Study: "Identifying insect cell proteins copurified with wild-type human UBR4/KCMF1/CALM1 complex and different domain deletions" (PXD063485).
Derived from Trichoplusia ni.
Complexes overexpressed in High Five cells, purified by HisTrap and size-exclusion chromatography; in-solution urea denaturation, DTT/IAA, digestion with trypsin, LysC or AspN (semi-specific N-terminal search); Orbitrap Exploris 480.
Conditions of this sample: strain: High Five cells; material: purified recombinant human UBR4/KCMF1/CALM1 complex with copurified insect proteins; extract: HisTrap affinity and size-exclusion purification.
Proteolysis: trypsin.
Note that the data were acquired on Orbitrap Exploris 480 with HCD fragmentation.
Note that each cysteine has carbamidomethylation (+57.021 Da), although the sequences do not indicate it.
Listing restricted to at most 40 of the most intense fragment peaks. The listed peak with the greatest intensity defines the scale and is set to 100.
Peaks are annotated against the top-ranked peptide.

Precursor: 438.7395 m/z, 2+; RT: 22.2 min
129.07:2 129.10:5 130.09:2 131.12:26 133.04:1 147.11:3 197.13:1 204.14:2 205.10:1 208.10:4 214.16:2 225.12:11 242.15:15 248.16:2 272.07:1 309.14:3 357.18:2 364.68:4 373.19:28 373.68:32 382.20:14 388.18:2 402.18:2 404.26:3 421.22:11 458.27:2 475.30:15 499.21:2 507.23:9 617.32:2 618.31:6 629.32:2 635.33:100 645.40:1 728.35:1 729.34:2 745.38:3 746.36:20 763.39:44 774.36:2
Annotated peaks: y1-H2O (129.10), y1-NH3 (130.09), immonium C(cam) (133.04), y1 (147.11), a2 (214.16), b2-NH3 (225.12), b2 (242.15), y2 (248.16), b6-NH3 2+ (357.18), y6-H2O 2+ (373.19), y6-NH3 2+ (373.68), y6 2+ (382.20), int CAR (388.18), b3 (402.18), y3 (404.26), y4-NH3 (458.27), y4 (475.30), y5-H2O (617.32), b5 (629.32), y5 (635.33), y6-H2O (745.38), y6-NH3 (746.36), y6 (763.39)
Peptide: IQCARTK (prob. 0.99)
PTMs: only the fixed ones | Chemical formula: C35H65N13O11S | Theoretical neutral mass: 875.4647 Da | Matched intensity: 80% | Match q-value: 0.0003